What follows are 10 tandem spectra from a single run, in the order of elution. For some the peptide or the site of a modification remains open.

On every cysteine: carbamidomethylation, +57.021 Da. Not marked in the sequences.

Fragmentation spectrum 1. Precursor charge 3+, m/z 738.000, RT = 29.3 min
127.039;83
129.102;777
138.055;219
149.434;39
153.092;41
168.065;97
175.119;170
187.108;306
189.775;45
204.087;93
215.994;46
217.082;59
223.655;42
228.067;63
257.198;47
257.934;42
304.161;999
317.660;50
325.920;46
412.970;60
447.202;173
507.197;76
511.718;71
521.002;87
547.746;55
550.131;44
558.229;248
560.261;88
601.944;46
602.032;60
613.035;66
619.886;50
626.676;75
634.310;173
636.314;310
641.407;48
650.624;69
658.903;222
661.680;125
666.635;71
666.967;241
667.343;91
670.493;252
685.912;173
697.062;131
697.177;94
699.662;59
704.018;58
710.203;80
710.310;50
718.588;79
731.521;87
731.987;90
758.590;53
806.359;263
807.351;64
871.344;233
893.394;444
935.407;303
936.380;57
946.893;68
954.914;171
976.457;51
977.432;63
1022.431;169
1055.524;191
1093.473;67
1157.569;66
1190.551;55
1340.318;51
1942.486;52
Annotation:
  175.119 y1
  187.108 a2
  217.082 internal-DT
  257.198 internal-KK
  304.161 y2
  317.660 y5^2+
  447.202 y8^2+
  511.718 y9^2+
  560.261 b10^2+
  634.310 y5
  666.635 y18^3+
  731.987 precursor-H2O^3+
  806.359 y7
  871.344 y16^2+
  893.394 y8
  935.407 y17^2+
  954.914 b18^2+
  1022.431 y9
  1093.473 y10
  1190.551 b11
Peptide: DVKKDTESTDAESGDSKDER (0.90)
Backbone bonds with an ion: 10 of 19 | Order not fixed by the main ion series: D1-V2, D5-D10, G14-D15, S16-D18

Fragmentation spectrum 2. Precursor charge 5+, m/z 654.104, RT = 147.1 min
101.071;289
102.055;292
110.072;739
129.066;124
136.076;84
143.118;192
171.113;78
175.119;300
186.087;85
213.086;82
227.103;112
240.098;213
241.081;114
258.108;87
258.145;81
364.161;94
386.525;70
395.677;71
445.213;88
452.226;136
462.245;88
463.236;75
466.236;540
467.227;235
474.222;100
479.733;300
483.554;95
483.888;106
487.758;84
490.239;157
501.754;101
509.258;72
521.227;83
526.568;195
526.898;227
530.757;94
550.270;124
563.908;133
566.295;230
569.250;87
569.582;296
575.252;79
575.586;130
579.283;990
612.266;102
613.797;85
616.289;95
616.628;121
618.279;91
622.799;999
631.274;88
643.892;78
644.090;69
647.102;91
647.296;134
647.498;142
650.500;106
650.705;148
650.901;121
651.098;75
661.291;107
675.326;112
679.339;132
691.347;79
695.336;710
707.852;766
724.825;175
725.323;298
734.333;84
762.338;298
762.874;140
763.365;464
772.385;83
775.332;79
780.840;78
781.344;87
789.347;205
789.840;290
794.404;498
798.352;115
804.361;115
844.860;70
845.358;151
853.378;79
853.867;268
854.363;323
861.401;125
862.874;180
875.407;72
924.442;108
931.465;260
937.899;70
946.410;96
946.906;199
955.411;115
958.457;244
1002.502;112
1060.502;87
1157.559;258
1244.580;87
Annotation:
  101.071 Q immonium
  102.055 a1
  110.072 H immonium
  136.076 Y immonium
  143.118 internal-GL-CO
  171.113 internal-GL
  175.119 y1
  186.087 internal-GQ
  227.103 internal-PE
  240.098 b2-H2O
  241.081 b2-NH3
  258.108 b2
  258.145 internal-GLS
  364.161 internal-PEH
  386.525 y9^3+
  466.236 y7^2+
  467.227 y3
  490.239 b4-H2O
  521.227 internal-EVYE
  530.757 y8^2+
  566.295 y4
  575.586 b15^3+
  579.283 y9^2+
  613.797 y10-H2O^2+
  622.799 y10^2+
  650.500 precursor-H2O^5+
  650.705 precursor-H2O^5+ 13C
  650.901 precursor-H2O^5+ 13C2
  651.098 precursor-H2O^5+ 13C3
  661.291 b12-NH3^2+
  675.326 b6-H2O
  679.339 y11^2+
  695.336 y5
  707.852 y12^2+
  724.825 b13-H2O^2+
  725.323 b13-NH3^2+
  762.874 y13-H2O^2+
  763.365 y13-NH3^2+
  789.347 b14-H2O^2+
  789.840 b14-NH3^2+
  794.404 y6
  798.352 b14^2+
  804.361 b7-H2O
  853.867 b15-H2O^2+
  854.363 b15-NH3^2+
  862.874 b15^2+
  931.465 y7
  946.410 b17-H2O^2+
  946.906 b17-NH3^2+
  955.411 b17^2+
  1060.502 y8
  1157.559 y9
  1244.580 y10
Peptide: Q[Deamidated]QLHGQEQGHHGQEEQGLSPEHVEVYER (0.80) / QQ[Deamidated]LHGQEQGHHGQEEQGLSPEHVEVYER (0.15)
Positional isomers that this scan does not fully resolve.

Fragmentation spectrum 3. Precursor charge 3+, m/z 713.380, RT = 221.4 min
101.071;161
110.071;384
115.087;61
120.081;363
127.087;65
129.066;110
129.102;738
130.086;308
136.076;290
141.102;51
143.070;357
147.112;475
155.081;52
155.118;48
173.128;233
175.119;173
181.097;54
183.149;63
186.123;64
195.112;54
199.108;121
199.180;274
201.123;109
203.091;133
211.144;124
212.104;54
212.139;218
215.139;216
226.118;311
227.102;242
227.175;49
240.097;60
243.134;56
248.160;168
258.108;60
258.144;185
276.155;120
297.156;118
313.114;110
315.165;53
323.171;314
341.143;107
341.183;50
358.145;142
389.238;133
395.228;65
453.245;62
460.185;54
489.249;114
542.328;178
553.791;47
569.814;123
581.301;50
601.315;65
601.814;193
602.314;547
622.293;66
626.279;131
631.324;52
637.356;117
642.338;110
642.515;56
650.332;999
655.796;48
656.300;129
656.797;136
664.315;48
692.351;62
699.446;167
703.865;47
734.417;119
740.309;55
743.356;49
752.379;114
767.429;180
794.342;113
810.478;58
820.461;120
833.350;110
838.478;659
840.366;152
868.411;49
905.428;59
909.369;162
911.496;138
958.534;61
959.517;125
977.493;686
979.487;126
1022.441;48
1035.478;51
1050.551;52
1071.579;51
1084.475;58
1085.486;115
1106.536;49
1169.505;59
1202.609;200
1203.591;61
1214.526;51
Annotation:
  101.071 Q immonium
  120.081 F immonium
  129.102 y1-H2O
  130.086 y1-NH3
  141.102 b3-H2O^2+
  147.112 y1
  211.144 b2-NH3
  226.118 internal-PAG
  248.160 y2
  297.156 internal-APAG
  315.165 internal-ATAA
  323.171 internal-PPQ
  341.143 internal-PQD
  341.183 internal-TAAP
  395.228 y3
  489.249 y8^2+
  542.328 b6
  637.356 y5
  650.332 y11^2+
  752.379 y6
  810.478 a10
  820.461 b10-H2O
  838.478 b10
  977.493 y8
  1202.609 y10
Peptide: VKATAAPAGAPPQPQDLEFTK via the M+1 peak (0.90)
Backbone bonds with an ion: 9 of 20 | Order not fixed by the main ion series: V1-A6, P7-A10, P12-Q13, P14-Q15, L17-E18

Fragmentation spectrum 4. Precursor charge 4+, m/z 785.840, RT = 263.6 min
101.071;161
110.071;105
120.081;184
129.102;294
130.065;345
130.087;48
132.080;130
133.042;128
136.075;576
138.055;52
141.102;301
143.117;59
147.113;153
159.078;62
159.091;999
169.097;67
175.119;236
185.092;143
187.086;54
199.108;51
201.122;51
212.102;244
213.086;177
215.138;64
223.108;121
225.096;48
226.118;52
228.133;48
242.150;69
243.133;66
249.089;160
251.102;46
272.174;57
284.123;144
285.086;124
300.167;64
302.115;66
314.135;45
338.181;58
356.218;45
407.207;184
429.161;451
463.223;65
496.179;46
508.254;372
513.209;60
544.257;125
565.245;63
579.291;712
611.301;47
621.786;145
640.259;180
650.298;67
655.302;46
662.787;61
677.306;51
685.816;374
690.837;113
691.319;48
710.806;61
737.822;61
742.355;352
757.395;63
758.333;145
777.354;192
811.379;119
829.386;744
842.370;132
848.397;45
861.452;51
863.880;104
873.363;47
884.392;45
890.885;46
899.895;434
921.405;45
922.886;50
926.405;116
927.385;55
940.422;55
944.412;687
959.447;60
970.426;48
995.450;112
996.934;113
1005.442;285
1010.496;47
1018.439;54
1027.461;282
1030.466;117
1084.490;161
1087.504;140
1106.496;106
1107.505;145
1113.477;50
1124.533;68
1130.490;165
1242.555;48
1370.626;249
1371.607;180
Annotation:
  101.071 Q immonium
  110.071 H immonium
  133.042 C(cam) immonium
  136.075 Y immonium
  141.102 a2
  159.091 W immonium
  169.097 b2
  175.119 y1
  185.092 internal-PS
  199.108 internal-PT
  201.122 internal-SL
  213.086 internal-PD
  223.108 internal-SY-CO
  226.118 internal-QP
  228.133 internal-NL
  242.150 internal-LQ
  251.102 internal-SY
  284.123 b3
  302.115 internal-N[Deamidated]W
  314.135 internal-PTD
  407.207 y3
  429.161 internal-PTDD
  508.254 y4
  565.245 b10^2+
  579.291 y5
  621.786 b11^2+
  662.787 y11-H2O^2+
  677.306 b12-NH3^2+
  685.816 b12^2+
  742.355 y6
  811.379 y7-H2O
  829.386 y7
  890.885 b16-H2O^2+
  899.895 b16^2+
  926.405 y8-H2O
  927.385 y8-NH3
  944.412 y8
  996.934 b18-H2O^2+
  1130.490 y9
  1370.626 b12
Peptide: APDPSLCHHNLQPTDDPN[Deamidated]WDSYATTMR (0.65) / APDPSLCHHNLQPTDDPNWDSYATTMR via the M+1 peak (0.35)

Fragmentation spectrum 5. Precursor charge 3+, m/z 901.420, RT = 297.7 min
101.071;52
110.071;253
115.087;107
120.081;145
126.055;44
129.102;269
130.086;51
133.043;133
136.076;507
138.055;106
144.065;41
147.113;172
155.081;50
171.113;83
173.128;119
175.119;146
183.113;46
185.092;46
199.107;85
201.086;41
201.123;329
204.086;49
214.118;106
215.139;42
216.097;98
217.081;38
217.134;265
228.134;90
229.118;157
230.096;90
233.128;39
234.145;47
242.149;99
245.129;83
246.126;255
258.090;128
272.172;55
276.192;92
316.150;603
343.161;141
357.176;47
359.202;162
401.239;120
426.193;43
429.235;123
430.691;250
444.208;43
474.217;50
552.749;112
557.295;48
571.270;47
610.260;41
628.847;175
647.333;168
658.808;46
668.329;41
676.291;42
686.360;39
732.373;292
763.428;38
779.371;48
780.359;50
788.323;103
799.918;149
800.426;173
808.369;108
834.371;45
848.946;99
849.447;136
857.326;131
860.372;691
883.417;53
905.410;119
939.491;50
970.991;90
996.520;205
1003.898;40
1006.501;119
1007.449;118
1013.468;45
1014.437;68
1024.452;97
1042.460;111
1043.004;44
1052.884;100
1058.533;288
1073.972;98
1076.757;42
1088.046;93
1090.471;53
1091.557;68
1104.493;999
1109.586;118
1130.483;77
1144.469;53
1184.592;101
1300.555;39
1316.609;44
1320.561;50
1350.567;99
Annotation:
  101.071 Q immonium
  120.081 F immonium
  173.128 a2
  175.119 y1
  183.113 b2-H2O
  201.123 b2
  228.134 internal-GLG
  272.172 y2
  316.150 b3
  343.161 internal-GPTS
  357.176 internal-DIQ
  359.202 y3
  401.239 a4
  429.235 b4
  430.691 y8^2+
  552.749 y10^2+
  557.295 b5
  571.270 internal-PSSEGL
  676.291 y6
  860.372 y8
  1007.449 y9
  1104.493 y10
  1184.592 b12
  1320.561 y12
Peptide: SLDIQPSSEGLGPTSEPFPSSDDSPR (0.99)
Backbone bonds with an ion: 13 of 25 | Order not fixed by the main ion series: S1-L2, P6-G12, P13-T14, S15-E16, P19-S20, S21-D23

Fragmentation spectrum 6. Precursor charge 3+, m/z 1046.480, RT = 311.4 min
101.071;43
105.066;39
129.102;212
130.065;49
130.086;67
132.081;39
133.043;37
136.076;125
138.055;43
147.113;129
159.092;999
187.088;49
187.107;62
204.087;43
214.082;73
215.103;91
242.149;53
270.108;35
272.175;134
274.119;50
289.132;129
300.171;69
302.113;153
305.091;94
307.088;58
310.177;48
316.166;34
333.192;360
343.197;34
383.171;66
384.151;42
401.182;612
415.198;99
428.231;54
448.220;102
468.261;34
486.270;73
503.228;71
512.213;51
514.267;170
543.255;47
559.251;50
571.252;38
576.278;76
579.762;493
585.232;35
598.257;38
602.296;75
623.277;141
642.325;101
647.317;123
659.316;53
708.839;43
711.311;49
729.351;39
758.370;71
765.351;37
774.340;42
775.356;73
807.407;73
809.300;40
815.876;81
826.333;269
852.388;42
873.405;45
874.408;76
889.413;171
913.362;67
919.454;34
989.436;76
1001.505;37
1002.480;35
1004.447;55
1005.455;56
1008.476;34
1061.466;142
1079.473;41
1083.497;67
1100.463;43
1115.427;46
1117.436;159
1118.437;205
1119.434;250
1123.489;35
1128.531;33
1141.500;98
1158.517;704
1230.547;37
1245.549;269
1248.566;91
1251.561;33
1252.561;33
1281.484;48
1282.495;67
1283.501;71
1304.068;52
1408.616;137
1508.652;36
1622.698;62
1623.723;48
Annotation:
  101.071 Q immonium
  129.102 y1-H2O
  130.086 y1-NH3
  133.043 C(cam) immonium
  136.076 Y immonium
  147.113 y1
  159.092 W immonium
  187.107 a2
  215.103 b2
  242.149 internal-LQ
  270.108 internal-PGD
  272.175 internal-WL-CO
  274.119 internal-DW-CO
  289.132 internal-CK
  300.171 internal-WL
  302.113 internal-DW
  316.166 y2-NH3
  333.192 y2
  343.197 internal-KVD
  383.171 b3-H2O
  384.151 internal-PGDN
  401.182 b3
  415.198 internal-DWL
  428.231 internal-WLQ
  448.220 y3
  486.270 a4
  503.228 internal-CKVD
  512.213 internal-PGDNQ
  514.267 b4
  543.255 internal-DWLQ
  559.251 y4-NH3
  571.252 y10-NH3^2+
  576.278 y4
  579.762 y10^2+
  623.277 y11^2+
  642.325 b5
  647.317 y5
  708.839 b12^2+
  729.351 b6
  758.370 b13^2+
  815.876 b14^2+
  852.388 y15-H2O^2+
  889.413 y7
  1004.447 y8
  1005.455 y17^2+
  1061.466 y9
  1083.497 y19^2+
  1128.531 b10
  1141.500 y10-NH3
  1158.517 y10
  1245.549 y11
  1248.566 y22^2+
  1304.068 y23-NH3^2+
  1408.616 y12
  1622.698 y14
Peptide: VDWLQSQN[Deamidated]GVCKVDVYSPGDNQAQDWK (0.90) / VDWLQSQ[Deamidated]NGVCKVDVYSPGDNQAQDWK (0.05)
Positional isomers that this scan does not fully resolve.
Backbone bonds with an ion: 21 of 26 | Order not fixed by the main ion series: V1-D2, Q7-N8, G9-V10, C11-K12, N21-Q22

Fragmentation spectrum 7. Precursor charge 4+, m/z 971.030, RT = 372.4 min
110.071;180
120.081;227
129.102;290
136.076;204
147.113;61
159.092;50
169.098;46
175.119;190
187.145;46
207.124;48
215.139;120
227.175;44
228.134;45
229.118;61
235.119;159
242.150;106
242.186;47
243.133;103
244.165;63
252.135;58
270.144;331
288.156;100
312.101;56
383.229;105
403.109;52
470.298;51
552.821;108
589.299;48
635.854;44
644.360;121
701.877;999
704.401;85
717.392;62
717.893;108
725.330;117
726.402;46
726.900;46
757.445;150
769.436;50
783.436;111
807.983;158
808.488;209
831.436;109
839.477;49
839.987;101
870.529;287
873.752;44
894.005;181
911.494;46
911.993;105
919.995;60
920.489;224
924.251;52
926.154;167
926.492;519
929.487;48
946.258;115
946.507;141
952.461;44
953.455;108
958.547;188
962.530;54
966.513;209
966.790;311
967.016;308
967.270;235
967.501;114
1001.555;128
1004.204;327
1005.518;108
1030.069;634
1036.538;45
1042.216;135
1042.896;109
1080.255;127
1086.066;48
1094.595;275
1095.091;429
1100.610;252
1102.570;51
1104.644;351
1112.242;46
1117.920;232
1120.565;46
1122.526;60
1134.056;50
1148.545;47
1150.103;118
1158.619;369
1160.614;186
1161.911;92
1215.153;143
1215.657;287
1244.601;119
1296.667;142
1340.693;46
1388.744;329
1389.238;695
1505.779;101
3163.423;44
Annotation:
  110.071 H immonium
  120.081 F immonium
  136.076 Y immonium
  169.098 b2-H2O
  175.119 y1
  187.145 internal-TL-CO
  207.124 internal-PH-CO
  215.139 internal-TL
  227.175 internal-II
  229.118 internal-DI
  235.119 internal-PH
  242.150 internal-LQ
  242.186 internal-LK
  270.144 b3-H2O
  288.156 b3
  383.229 b4-H2O
  470.298 internal-LKDI
  552.821 b10^2+
  589.299 internal-PSYLQ
  635.854 b12-H2O^2+
  644.360 b6
  717.392 b13-H2O^2+
  717.893 b13-NH3^2+
  726.402 b13^2+
  726.900 b13^2+ 13C
  757.445 b7
  807.983 y14^2+
  808.488 y14^2+ 13C
  870.529 b8
  894.005 y16^2+
  911.494 b16^2+
  911.993 b16^2+ 13C
  924.251 y33^4+
  926.154 y25^3+
  926.492 y25^3+ 13C
  946.507 y8-NH3
  966.513 precursor-NH3^4+
  1001.555 y18^2+
  1004.204 y27^3+
  1030.069 y19^2+
  1086.066 y20-NH3^2+
  1094.595 y20^2+
  1095.091 y20^2+ 13C
  1104.644 b10
  1117.920 y30^3+
  1150.103 y21-NH3^2+
  1158.619 y21^2+
  1160.614 y31^3+
  1215.153 y22^2+
  1215.657 y22^2+ 13C
  1296.667 y23^2+
  1388.744 y25^2+
  1389.238 y25^2+ 13C
  1505.779 y27^2+
Peptide: VSTLKDIIPHPSYLQEGSQGDIALLQLSRPITFSR via the M+1 peak (0.90)
Backbone bonds with an ion: 17 of 34 | Order not fixed by the main ion series: V1-S2, P9-H10, P11-S12, S18-Q19, G20-D21, I22-S34

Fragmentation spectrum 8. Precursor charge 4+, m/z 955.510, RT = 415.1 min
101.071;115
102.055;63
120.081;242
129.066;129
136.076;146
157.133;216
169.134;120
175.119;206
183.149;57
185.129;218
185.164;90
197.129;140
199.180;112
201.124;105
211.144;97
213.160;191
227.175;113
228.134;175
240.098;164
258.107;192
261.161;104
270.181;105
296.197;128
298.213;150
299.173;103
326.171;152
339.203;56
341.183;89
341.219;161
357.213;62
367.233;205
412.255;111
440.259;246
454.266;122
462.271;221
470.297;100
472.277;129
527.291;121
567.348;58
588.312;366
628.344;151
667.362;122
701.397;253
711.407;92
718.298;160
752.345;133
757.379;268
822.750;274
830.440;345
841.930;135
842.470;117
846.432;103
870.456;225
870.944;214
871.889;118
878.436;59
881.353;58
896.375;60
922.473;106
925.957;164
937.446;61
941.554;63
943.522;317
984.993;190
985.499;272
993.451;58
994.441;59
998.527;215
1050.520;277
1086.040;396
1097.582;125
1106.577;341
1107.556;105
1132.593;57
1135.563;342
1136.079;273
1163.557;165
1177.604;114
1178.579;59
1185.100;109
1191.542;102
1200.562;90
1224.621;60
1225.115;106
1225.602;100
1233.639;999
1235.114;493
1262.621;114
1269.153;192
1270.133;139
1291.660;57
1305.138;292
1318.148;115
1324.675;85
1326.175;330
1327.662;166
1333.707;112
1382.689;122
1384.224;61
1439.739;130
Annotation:
  101.071 Q immonium
  102.055 E immonium
  157.133 a2
  169.134 internal-PV-CO
  175.119 y1
  185.129 b2
  185.164 internal-LV-CO
  197.129 internal-PV
  199.180 internal-LL-CO
  201.124 internal-LS
  213.160 internal-LV
  227.175 internal-LL
  228.134 internal-VQ
  270.181 internal-GLV
  296.197 internal-PVV
  298.213 b3
  341.219 internal-VQI
  357.213 internal-SGLV
  367.233 b4-H2O
  440.259 y4
  454.266 b5-H2O
  472.277 b5
  527.291 y5
  567.348 b6-H2O
  628.344 y6
  667.362 y12^2+
  711.407 b8-H2O
  757.379 y7
  822.750 y23^3+
  841.930 y15^2+
  846.432 y24^3+
  870.456 y8
  922.473 y26^3+
  925.957 y17-NH3^2+
  941.554 b10
  984.993 y18^2+
  985.499 y18^2+ 13C
  998.527 y9
  1050.520 y19^2+
  1086.040 y20^2+
  1097.582 y10
  1135.563 y21^2+
  1185.100 y22^2+
  1224.621 y23-H2O^2+
  1225.115 y23-NH3^2+
  1233.639 y23^2+
  1269.153 y24^2+
  1318.148 y25-NH3^2+
  1333.707 y12
  1439.739 y27^2+
Peptide: ALLSSLSGLVLLN[Deamidated]APVVAMTQGPHDVHVQIETSPPAR (0.65) / ALLSSLSGLVLLNAPVVAMTQGPHDVHVQIETSPPAR via the M+1 peak (0.25)
A deamidated peptide is hard to tell from a heavier isotope of the unmodified one.

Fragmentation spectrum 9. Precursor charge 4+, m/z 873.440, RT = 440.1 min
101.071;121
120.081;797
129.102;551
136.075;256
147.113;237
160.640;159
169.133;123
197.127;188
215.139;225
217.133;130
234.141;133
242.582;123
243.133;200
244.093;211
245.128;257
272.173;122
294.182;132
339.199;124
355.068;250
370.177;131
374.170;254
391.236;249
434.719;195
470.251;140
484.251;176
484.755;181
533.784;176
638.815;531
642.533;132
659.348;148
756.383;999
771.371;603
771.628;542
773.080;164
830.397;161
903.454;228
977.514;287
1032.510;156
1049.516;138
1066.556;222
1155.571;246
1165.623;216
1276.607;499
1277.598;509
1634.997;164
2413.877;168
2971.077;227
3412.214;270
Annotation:
  101.071 Q immonium
  120.081 F immonium
  129.102 y1-H2O
  136.075 Y immonium
  147.113 y1
  169.133 internal-PV-CO
  197.127 internal-PV
  215.139 internal-LE-CO
  217.133 internal-PF-CO
  234.141 y2
  243.133 internal-LE
  244.093 internal-EN
  245.128 internal-PF
  374.170 internal-ELM
  434.719 b8^2+
  484.251 b9^2+
  484.755 b9^2+ 13C
  533.784 b10^2+
  638.815 y11^2+
  659.348 y6
  756.383 y7
  771.371 b7
  903.454 y8
  1032.510 y9
  1049.516 b19-NH3^2+
  1066.556 b10
  1165.623 b11
  1276.607 y11
Peptide: SAIRDNNPVVVLENELMYGVPFEFPPEAQSK via the M+1 peak (0.90)
Backbone bonds with an ion: 12 of 30 | Order not fixed by the main ion series: S1-N7, L12-V20, P21-F22, P26-Q29

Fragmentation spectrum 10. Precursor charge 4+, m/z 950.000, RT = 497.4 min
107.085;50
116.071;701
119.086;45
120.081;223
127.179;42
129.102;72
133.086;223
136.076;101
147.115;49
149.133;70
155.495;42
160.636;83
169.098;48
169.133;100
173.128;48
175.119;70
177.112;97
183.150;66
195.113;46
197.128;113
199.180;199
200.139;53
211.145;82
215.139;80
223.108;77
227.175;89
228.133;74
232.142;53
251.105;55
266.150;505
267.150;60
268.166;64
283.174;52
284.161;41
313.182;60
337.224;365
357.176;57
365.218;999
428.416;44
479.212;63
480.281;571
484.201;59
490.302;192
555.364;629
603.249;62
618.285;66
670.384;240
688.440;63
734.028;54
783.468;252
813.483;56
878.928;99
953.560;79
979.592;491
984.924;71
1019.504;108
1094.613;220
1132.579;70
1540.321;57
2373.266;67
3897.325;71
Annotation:
  136.076 Y immonium
  175.119 y1
  223.108 a2
  232.142 y2
  251.105 b2
  357.176 internal-IEN
  479.212 b4
  490.302 y9^2+
  555.364 y5
  670.384 y6
  783.468 y7
  979.592 y9
  1019.504 b9
  1094.613 y10
  1132.579 b10
Peptide: SYLDVIEQAISEGDTLLIENIGETVDPVLDPLLGR (0.90)
Backbone bonds with an ion: 11 of 34 | Order not fixed by the main ion series: S1-Y2, L3-D4, V5-A9, S11-V25, P27-V28, P31-L33

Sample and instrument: Sample source (organism): Homo sapiens. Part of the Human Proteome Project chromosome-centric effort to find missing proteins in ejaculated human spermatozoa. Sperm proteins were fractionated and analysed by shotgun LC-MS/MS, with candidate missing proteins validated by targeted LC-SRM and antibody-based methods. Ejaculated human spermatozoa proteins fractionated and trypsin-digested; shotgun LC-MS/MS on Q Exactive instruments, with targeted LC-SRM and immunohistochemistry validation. Recorded for this sample: material: ejaculated spermatozoa. The protein sample was treated with trypsin for digestion. Fragmentation used: HCD.